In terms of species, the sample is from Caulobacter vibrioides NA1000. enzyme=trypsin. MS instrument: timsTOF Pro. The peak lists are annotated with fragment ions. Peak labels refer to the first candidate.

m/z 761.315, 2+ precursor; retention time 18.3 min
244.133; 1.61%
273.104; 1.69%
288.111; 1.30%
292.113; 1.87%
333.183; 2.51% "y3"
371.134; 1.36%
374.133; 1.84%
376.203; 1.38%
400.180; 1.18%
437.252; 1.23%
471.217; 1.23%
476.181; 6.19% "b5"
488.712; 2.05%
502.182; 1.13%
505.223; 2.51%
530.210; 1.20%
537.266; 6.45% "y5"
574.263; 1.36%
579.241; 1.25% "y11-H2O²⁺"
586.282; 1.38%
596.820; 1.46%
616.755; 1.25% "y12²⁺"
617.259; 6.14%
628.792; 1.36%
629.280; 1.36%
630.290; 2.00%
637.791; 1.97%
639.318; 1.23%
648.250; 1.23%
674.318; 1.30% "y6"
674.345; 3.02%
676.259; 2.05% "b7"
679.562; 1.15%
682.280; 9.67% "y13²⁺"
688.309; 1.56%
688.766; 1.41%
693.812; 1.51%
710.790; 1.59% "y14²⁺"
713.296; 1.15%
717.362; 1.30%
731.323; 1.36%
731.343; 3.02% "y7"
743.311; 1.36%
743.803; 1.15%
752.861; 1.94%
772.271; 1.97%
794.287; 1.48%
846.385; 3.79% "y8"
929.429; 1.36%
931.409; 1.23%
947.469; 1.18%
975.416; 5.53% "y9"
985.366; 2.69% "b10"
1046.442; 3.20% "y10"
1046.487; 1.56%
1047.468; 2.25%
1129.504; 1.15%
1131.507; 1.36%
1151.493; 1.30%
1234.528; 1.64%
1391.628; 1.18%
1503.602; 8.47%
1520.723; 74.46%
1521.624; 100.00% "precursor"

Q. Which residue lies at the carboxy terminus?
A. That is lysine (K).

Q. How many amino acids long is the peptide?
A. Residues: 15.

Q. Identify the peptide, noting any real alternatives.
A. {"TGMGEAEDGHGFEGK": 0.99}